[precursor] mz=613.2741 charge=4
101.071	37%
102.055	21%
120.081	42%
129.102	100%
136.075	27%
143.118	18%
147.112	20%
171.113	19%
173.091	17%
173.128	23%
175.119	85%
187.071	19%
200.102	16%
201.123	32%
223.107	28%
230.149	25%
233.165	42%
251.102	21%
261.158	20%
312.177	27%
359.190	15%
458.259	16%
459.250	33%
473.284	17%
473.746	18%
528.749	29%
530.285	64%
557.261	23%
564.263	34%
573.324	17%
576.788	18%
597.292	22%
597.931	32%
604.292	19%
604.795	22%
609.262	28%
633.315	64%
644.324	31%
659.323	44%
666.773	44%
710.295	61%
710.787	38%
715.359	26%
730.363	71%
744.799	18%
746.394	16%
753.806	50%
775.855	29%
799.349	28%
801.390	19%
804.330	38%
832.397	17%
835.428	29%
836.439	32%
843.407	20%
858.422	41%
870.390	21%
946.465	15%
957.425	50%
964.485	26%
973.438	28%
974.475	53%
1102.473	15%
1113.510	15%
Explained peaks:
175.119  y1 +R
312.177  y2 +H
459.250  y3 +F
530.285  y4 +A
659.323  y5 +E
730.363  y6 +A
801.390  y7 +A
858.422  y8 +G
973.438  y9 +D
609.262  y11²⁺ +DE
666.773  y12²⁺ +N(deam)
710.295  y13²⁺ +S
753.806  y14²⁺ +S
804.330  y15²⁺ +T
230.149  b2 +TK
359.190  b3 +E
458.259  b4 +V
644.324  b6 +AD
715.359  b7 +A
843.407  b8 +Q
744.799  y14-H2O²⁺
143.118  internal-VA-CO
171.113  internal-VA
187.071  internal-AD
200.102  internal-AQ
101.071  imm. Q
102.055  imm. E
120.081  imm. F
Peptide call: TKEVADAQTSSN(deam)DEDGAAEAFHR (prob. 98%)
Monoisotopic mass: 2449.0630 Da; Intensity explained: 48%; Observed mass: 2449.067 Da

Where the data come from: The sample was taken from Marchantia polymorpha. The sample: run type: fraction series; material: thallus with rhizoids; pooled conditions: Tak-1, Tak-2, Mpfer-1, Mpmri-1; extract: strong cation exchange fractionation; fraction: SCX fraction 7. The protease here was trypsin. MS2 spectra: HCD, acquired on Q Exactive Plus.